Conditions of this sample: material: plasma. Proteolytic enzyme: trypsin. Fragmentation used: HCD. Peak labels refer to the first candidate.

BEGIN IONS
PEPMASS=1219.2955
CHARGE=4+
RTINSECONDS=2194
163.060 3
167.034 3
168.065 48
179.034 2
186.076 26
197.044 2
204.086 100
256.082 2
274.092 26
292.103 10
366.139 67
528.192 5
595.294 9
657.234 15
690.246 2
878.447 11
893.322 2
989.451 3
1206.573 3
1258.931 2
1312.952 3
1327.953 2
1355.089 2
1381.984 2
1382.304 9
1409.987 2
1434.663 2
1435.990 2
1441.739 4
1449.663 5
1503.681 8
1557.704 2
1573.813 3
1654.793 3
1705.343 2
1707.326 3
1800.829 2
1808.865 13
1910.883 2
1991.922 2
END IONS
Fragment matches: no ion series assigned
Peptide call: no confident match